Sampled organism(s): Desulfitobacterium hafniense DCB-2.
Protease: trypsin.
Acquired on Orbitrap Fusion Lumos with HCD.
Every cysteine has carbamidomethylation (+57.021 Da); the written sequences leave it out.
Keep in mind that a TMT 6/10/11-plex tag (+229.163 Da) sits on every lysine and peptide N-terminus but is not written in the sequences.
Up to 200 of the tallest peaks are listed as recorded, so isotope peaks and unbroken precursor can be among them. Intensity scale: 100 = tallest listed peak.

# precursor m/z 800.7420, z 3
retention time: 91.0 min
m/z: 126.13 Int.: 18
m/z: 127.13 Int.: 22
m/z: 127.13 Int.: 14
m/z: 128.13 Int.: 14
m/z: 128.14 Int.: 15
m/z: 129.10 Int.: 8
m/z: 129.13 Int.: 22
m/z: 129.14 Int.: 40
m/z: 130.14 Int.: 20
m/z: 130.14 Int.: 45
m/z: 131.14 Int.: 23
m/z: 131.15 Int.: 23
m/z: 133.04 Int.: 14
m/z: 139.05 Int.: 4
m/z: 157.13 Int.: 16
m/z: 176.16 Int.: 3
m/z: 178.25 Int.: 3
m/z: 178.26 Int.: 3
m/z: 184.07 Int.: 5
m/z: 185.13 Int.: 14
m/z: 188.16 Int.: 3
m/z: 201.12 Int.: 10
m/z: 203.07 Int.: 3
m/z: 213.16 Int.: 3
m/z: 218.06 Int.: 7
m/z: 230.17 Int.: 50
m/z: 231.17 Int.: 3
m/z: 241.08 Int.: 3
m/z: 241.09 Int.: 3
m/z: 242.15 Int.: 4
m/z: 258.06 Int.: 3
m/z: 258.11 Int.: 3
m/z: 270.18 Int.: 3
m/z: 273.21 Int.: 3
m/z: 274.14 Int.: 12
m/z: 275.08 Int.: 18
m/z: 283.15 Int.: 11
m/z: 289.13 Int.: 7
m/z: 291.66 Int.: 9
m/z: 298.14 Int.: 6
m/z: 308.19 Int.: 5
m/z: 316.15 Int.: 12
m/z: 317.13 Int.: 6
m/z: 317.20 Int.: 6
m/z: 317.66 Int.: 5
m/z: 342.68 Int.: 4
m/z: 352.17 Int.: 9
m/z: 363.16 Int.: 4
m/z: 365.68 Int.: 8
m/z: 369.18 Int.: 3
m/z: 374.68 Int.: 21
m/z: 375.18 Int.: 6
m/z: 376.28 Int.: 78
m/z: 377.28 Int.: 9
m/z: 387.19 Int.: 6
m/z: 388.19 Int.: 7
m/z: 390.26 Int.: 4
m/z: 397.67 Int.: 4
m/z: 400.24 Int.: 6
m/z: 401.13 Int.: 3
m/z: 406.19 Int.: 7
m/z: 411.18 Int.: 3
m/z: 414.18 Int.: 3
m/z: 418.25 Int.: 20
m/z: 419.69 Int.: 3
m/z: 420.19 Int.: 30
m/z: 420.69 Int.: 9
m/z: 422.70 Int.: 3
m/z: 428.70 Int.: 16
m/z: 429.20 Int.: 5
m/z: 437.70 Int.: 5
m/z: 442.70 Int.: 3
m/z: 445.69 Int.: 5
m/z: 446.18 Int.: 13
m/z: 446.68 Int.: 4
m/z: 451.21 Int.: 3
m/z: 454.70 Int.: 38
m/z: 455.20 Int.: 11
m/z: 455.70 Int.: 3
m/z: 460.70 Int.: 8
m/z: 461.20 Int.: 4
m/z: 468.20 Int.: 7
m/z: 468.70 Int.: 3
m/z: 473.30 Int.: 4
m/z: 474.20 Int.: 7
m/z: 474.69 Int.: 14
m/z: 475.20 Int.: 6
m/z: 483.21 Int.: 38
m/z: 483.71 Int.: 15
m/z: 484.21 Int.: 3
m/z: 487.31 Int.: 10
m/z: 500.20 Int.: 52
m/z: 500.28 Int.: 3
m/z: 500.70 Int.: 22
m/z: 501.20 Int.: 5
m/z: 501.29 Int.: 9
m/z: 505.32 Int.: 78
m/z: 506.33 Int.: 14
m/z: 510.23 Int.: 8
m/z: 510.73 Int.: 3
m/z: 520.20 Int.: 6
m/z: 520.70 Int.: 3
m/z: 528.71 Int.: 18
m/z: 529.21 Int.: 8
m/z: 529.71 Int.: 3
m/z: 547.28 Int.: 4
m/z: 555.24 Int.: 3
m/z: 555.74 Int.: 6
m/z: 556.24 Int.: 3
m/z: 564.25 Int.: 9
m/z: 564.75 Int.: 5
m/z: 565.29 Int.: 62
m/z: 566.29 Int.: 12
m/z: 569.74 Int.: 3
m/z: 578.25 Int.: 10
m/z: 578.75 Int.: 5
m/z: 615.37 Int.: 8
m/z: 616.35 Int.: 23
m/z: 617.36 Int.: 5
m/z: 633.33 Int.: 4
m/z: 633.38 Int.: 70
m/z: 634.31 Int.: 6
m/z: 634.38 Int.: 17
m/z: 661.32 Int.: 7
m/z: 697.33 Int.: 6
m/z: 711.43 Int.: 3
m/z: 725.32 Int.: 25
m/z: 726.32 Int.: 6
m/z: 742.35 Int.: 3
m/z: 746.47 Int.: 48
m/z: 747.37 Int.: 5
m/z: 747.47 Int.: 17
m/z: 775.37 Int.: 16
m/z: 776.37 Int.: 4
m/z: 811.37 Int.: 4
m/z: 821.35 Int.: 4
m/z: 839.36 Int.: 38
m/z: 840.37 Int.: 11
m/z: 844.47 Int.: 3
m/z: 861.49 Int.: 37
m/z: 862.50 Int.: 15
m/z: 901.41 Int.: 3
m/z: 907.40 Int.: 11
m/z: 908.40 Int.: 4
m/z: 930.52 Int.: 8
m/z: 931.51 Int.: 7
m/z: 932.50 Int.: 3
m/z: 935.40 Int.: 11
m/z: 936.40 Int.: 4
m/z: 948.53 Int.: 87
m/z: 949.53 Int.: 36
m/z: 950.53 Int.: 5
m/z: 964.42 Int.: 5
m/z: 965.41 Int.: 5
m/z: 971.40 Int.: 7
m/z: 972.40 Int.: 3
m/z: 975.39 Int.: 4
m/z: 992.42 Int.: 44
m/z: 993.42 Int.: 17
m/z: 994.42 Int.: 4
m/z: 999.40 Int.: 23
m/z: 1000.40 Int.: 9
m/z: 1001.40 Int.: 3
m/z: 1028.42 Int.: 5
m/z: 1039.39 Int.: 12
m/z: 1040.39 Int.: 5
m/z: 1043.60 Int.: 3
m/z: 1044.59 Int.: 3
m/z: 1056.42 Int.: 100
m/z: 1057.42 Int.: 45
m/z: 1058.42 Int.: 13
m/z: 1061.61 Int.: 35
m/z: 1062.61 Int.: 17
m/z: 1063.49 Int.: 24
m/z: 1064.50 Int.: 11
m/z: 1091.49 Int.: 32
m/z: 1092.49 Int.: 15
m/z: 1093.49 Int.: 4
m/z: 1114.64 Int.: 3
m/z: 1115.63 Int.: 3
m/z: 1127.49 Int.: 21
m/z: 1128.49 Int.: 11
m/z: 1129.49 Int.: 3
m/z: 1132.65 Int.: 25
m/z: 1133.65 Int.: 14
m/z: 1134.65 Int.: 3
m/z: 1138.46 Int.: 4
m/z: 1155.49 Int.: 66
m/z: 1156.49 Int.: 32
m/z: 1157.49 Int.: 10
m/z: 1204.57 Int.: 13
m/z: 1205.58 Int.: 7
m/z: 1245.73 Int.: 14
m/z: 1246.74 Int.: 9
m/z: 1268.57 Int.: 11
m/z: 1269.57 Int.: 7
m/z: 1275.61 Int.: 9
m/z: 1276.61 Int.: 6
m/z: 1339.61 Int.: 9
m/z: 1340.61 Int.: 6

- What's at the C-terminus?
  Lysine (K).

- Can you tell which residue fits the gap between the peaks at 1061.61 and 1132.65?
  Gap of 71.04 observed, consistent with residue mass 71.04 for alanine (A).

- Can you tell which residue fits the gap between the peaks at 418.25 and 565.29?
  gap=147.04; residue=methionine (M) with oxidation; residue mass=147.04

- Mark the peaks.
  376.28 (y1 +K) | 505.32 (y2 +E) | 633.38 (y3 +Q) | 746.47 (y4 +L) | 861.49 (y5 +D) | 948.53 (y6 +S) | 1061.61 (y7 +I) | 1132.65 (y8 +A) | 1245.73 (y9 +L) | 317.20 (b1 +S) | 418.25 (b2 +T) | 565.29 (b3 +M[Oxidation]) | 725.32 (b4 +C) | 839.36 (b5 +N) | 999.40 (b6 +C) | 1056.42 (b7 +G) | 1155.49 (b8 +V) | 1268.57 (b9 +L) | 1339.61 (b10 +A) | 487.31 (y2-H2O) | 615.37 (y3-H2O) | 616.35 (y3-NH3) | 308.19 (y3-H2O^2) | 844.47 (y5-NH3) | 930.52 (y6-H2O) | 931.51 (y6-NH3) | 1043.60 (y7-H2O) | 1044.59 (y7-NH3) | 1114.64 (y8-H2O) | 400.24 (b2-H2O) | 501.29 (b3-CH4SO) | 547.28 (b3-H2O) | 661.32 (b4-CH4SO) | 775.37 (b5-CH4SO) | 821.35 (b5-H2O) | 935.40 (b6-CH4SO) | 992.42 (b7-CH4SO) | 1039.39 (b7-NH3) | 1091.49 (b8-CH4SO) | 1138.46 (b8-NH3) | 1204.57 (b9-CH4SO) | 1275.61 (b10-CH4SO) | 390.26 (a2) | 697.33 (a4) | 811.37 (a5) | 971.40 (a6) | 1028.42 (a7) | 1127.49 (a8) | 157.13 (internal LA-CO) | 185.13 (internal LA) | 201.12 (internal IS) | 203.07 (internal SD) | 213.16 (internal VL) | 218.06 (internal CG) | 242.15 (internal LQ) | 258.11 (internal QE) | 270.18 (internal GVL) | 275.08 (internal CN) | 298.14 (internal ISD-H2O) | 316.15 (internal ISD) | 317.13 (internal CGV) | 387.19 (internal AISD) | 133.04 (imm(C(cam))) | 230.17 (tag ion) | 126.13 (reporter ion) | 127.13 (reporter ion) | 127.13 (reporter ion) | 128.13 (reporter ion) | 128.14 (reporter ion) | 129.13 (reporter ion) | 129.14 (reporter ion) | 130.14 (reporter ion) | 130.14 (reporter ion) | 131.14 (reporter ion) | 131.15 (reporter ion) | 231.17 (tag ion+i) | 377.28 (y1+i) | 506.33 (y2+i) | 566.29 (b3+i) | 617.36 (y3-NH3+i) | 634.38 (y3+i) | 726.32 (b4+i) | 747.47 (y4+i) | 776.37 (b5-CH4SO+i) | 840.37 (b5+i) | 862.50 (y5+i) | 932.50 (y6-NH3+i) | 936.40 (b6-CH4SO+i) | 949.53 (y6+i) | 950.53 (y6+2i) | 972.40 (a6+i) | 993.42 (b7-CH4SO+i) | 994.42 (b7-CH4SO+2i) | 1000.40 (b6+i) | 1001.40 (b6+2i) | 1040.39 (b7-NH3+i) | 1057.42 (b7+i) | 1058.42 (b7+2i) | 1062.61 (y7+i) | 1092.49 (b8-CH4SO+i) | 1093.49 (b8-CH4SO+2i) | 1128.49 (a8+i) | 1129.49 (a8+2i) | 1133.65 (y8+i) | 1134.65 (y8+2i) | 1156.49 (b8+i) | 1157.49 (b8+2i) | 1205.58 (b9-CH4SO+i) | 1246.74 (y9+i) | 1269.57 (b9+i) | 1276.61 (b10-CH4SO+i) | 1340.61 (b10+i)

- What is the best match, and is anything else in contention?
  STM[Oxidation]CNCGVLAISDLQEK
Est. probability: 0.99
Also possible: nothing close

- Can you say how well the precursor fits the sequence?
  The error is +5.9 ppm relative to the theoretical m/z of 800.7373.

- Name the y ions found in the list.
  y1, y2, y3, y4, y5, y6, y7, y8 and y9.

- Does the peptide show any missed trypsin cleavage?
  Zero missed sites.

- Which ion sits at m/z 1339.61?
  The m/z 1339.61 peak is b10, meaning the first 10 residues (STMCNCGVLA), charge 1+.